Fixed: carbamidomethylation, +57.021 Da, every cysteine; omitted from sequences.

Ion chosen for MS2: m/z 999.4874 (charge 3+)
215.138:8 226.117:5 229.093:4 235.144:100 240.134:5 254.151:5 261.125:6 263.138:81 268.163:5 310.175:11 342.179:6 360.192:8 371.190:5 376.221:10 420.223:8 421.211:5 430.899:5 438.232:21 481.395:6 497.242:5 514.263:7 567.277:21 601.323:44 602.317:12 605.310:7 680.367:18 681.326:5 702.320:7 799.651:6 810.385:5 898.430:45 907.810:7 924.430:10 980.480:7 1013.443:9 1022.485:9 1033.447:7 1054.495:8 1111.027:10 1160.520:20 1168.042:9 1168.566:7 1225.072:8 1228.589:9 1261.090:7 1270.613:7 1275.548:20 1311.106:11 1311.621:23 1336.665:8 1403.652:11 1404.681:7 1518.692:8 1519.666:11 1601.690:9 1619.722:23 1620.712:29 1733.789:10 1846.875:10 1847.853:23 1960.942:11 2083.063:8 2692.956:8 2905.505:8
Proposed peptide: VYLTANNLM[Oxidation]LN[Deamidated]ITDKDFDSMLEQYK
Reliability: 70%
Alternative assignments: -
Fragment ions:
internal LT: 215.138
internal NN: 229.093
a2: 235.144
internal LM[Oxidation]: 261.125
b2: 263.138
y2: 310.175
internal NNL: 342.179
internal LEQ: 371.190
b3: 376.221
y3-H2O: 420.223
y3-NH3: 421.211
y3: 438.232
y4: 567.277
y5: 680.367
y11 2+: 702.320
y7: 898.430
y15 2+: 924.430
y8: 1013.443
y17-CH4SO 2+: 1022.485
y17 2+: 1054.495
y18 2+: 1111.027
y9: 1160.520
y19 2+: 1168.042
y20 2+: 1225.072
y10: 1275.548
y22 2+: 1311.106
y11: 1403.652
y12: 1518.692
y13-H2O: 1601.690
y13: 1619.722
y13 isotope: 1620.712
y15: 1847.853
y16: 1960.942

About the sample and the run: Sample species: Mytilus edulis. The study tests how isolated mitochondria of the blue mussel respond to acute hypoxia-reoxygenation stress (10 min anoxia then 15 min reoxygenation) compared with normoxic controls. Enriched mitochondrial phosphoproteins were analysed by label-free LC-MS/MS in five biological replicates per condition. Proteolysis: trypsin. Which instrument? Q Exactive.